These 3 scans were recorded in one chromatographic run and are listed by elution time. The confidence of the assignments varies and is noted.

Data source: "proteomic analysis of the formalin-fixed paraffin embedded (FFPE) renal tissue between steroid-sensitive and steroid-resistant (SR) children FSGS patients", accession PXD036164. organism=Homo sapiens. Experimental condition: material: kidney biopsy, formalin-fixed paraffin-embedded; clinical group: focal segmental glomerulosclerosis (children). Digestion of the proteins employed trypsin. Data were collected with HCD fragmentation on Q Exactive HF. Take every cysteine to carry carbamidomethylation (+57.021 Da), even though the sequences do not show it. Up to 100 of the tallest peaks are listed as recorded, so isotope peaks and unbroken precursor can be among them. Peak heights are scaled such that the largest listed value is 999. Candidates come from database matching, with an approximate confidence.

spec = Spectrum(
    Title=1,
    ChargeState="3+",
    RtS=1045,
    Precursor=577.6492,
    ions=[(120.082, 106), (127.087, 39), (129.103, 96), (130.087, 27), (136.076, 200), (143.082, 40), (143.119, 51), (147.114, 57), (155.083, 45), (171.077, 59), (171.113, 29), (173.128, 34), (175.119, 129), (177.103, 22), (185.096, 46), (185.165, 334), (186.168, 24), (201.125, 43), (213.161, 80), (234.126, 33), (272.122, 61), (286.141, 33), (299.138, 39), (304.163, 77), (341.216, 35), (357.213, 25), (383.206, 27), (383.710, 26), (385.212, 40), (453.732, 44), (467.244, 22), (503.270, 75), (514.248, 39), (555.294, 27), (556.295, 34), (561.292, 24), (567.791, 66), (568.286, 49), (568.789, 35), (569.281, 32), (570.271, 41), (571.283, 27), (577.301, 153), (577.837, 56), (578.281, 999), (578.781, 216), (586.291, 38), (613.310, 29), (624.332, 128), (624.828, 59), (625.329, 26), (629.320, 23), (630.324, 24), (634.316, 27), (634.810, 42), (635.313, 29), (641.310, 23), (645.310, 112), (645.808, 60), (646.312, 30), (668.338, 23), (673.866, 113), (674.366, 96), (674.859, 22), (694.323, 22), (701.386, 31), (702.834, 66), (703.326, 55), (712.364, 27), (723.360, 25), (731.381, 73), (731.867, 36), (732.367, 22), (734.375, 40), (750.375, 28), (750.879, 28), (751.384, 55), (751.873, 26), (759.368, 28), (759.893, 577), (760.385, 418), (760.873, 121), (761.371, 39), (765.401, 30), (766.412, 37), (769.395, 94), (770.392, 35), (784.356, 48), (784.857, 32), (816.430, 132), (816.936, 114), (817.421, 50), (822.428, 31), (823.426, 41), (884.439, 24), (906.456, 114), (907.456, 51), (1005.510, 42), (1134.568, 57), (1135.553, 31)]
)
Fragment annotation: {"759.893": "y13²⁺", "185.165": "a2", "816.430": "y14²⁺", "175.119": "y1", "624.332": "y10²⁺", "816.936": "y14²⁺ iso1", "906.456": "y7", "673.866": "y11²⁺", "674.366": "y11²⁺ iso1", "769.395": "y6", "213.161": "b2", "304.163": "y2", "503.270": "y8²⁺", "731.381": "y12²⁺", "567.791": "y9²⁺", "624.828": "y10²⁺ iso1", "1134.568": "y9", "751.384": "y6-H2O", "907.456": "y7 iso1", "143.119": "internal LG-CO", "453.732": "y7²⁺", "1005.510": "y8", "570.271": "y4", "385.212": "b4", "770.392": "y6 iso1", "286.141": "internal LGD", "171.113": "internal LG", "750.879": "y13-H2O²⁺", "712.364": "y5", "625.329": "y10²⁺ iso2", "357.213": "a4", "186.168": "a2 iso1"}
Assignment: VLGDVIEVHGK(me)HEER - 85%

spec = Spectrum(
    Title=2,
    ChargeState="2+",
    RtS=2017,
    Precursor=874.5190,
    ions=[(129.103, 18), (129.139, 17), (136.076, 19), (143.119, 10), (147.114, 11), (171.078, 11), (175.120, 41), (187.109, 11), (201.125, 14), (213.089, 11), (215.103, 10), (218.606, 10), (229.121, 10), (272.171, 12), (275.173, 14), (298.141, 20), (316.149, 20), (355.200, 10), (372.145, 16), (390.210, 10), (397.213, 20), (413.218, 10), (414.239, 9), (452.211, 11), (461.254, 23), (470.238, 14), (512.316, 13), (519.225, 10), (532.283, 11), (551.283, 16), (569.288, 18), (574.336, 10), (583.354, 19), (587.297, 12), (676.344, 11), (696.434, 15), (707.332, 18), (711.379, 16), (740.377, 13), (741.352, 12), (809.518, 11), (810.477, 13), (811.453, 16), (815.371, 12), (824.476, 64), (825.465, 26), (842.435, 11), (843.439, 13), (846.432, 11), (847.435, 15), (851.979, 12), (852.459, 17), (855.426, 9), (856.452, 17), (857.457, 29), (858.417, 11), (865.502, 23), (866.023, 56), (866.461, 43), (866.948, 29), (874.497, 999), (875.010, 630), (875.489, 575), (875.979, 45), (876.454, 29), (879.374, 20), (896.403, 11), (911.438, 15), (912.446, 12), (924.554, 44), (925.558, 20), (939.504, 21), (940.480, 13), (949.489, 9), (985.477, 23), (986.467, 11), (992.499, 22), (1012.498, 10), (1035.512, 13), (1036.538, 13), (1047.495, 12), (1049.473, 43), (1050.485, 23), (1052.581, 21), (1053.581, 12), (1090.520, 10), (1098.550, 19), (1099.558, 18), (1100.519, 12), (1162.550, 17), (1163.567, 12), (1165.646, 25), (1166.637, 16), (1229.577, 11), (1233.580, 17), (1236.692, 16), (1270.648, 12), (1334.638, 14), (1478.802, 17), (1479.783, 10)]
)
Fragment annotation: {"824.476": "y8", "924.554": "b8", "175.120": "y1", "1165.646": "y11", "865.502": "precursor-H2O²⁺", "461.254": "y9-H2O²⁺", "939.504": "y9", "1052.581": "y10", "925.558": "b8 iso1", "583.354": "b5", "1478.802": "y14", "129.139": "a1", "1236.692": "y12", "711.379": "y7", "696.434": "b6", "512.316": "b4", "1053.581": "y10 iso1", "809.518": "b7", "574.336": "y6", "390.210": "y4"}
Assignment: K(me2)LNQALLDLHALGSAR - 55%; (me2)-KLNQALLDLHALGSAR - 25%
Too few site-determining ions to place the modification firmly.

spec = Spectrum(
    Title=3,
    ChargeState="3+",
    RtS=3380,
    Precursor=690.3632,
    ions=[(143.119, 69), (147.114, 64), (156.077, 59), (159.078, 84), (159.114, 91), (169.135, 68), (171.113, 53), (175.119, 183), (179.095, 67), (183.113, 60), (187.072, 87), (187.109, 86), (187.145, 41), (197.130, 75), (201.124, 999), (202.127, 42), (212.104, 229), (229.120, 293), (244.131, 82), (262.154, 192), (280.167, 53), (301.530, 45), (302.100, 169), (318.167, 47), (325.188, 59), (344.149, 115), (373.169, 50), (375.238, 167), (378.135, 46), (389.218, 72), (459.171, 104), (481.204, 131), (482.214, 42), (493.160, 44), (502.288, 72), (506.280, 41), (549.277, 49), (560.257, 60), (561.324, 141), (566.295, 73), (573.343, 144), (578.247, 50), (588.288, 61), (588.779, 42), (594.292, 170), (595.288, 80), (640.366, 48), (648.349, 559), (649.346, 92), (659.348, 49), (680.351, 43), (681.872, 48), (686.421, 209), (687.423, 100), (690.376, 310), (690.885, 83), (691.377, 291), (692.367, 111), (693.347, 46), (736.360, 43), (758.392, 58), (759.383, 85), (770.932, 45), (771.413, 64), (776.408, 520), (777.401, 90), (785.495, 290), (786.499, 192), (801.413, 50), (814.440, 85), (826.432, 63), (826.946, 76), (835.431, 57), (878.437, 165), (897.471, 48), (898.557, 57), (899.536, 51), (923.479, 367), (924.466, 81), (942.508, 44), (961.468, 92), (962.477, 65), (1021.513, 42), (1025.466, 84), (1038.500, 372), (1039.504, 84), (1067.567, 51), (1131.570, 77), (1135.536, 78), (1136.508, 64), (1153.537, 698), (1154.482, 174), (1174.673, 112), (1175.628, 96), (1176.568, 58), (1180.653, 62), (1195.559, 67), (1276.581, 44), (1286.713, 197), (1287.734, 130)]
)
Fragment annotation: none
Assignment: unassigned